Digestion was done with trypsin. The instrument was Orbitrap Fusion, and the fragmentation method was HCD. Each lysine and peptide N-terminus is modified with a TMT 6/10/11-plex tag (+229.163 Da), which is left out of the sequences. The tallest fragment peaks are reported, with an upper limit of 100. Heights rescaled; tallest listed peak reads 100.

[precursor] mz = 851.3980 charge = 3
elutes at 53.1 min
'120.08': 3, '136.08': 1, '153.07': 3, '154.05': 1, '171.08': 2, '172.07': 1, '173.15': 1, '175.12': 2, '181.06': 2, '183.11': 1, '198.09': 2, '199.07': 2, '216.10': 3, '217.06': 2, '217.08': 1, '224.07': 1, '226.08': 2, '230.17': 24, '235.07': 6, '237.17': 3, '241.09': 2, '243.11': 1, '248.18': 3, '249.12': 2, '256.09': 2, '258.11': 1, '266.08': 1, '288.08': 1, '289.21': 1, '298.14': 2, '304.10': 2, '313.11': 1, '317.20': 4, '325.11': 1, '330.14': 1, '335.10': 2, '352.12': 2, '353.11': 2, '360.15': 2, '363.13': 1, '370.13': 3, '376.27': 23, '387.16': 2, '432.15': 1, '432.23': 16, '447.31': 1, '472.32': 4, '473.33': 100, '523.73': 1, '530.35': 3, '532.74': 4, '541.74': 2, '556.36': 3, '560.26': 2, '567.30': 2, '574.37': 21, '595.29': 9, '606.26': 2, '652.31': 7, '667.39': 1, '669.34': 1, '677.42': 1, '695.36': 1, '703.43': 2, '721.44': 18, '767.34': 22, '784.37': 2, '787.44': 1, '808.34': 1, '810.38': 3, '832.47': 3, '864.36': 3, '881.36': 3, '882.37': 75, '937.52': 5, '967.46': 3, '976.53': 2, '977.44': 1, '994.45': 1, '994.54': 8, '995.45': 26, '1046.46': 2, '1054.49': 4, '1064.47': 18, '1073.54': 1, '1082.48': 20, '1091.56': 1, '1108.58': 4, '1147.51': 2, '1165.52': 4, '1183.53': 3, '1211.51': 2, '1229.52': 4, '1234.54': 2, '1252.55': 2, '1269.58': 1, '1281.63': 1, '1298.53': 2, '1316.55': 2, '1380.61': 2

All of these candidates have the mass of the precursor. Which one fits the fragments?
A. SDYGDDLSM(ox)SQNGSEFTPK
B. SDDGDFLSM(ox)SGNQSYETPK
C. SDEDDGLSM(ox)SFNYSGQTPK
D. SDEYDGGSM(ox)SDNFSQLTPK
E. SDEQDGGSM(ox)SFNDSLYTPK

A
b and y ions with a match: 18 for A, 7 for B, 6 for C, 6 for D and 6 for E.

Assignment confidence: confident, 99%
Matched peaks:
m/z 120.08: imm(F)
m/z 136.08: imm(Y)
m/z 172.07: int. NG
m/z 198.09: int. SQ-H2O
m/z 199.07: int. SE-H2O
m/z 216.10: int. SQ
m/z 217.06: int. SM(ox)-H2O
m/z 217.08: int. SE
m/z 230.17: intact tag
m/z 235.07: int. SM(ox)
m/z 237.17: y2++
m/z 243.11: int. QN
m/z 249.12: int. FT
m/z 288.08: int. GDD
m/z 289.21: a1+
m/z 317.20: b1+
m/z 330.14: int. SQN
m/z 363.13: int. M(ox)SQ
m/z 376.27: y1+
m/z 387.16: int. SQNG
m/z 432.23: b2+
m/z 473.33: y2+
m/z 556.36: y3-H2O+
m/z 567.30: a3+
m/z 574.37: y3+
m/z 595.29: b3+
m/z 652.31: b4+
m/z 703.43: y4-H2O+
m/z 721.44: y4+
m/z 767.34: b5+
m/z 832.47: y5-H2O+
m/z 864.36: b6-H2O+
m/z 882.37: b6+
m/z 937.52: y6+
m/z 967.46: a7+
m/z 976.53: y7-H2O+
m/z 977.44: b7-H2O+
m/z 994.54: y7+
m/z 995.45: b7+
m/z 1054.49: a8+
m/z 1064.47: b8-H2O+
m/z 1082.48: b8+
m/z 1091.56: y8-NH3+
m/z 1108.58: y8+
m/z 1165.52: b9-CH4SO+
m/z 1211.51: b9-H2O+
m/z 1229.52: b9+
m/z 1252.55: b10-CH4SO+
m/z 1298.53: b10-H2O+
m/z 1316.55: b10+
m/z 1380.61: b11-CH4SO+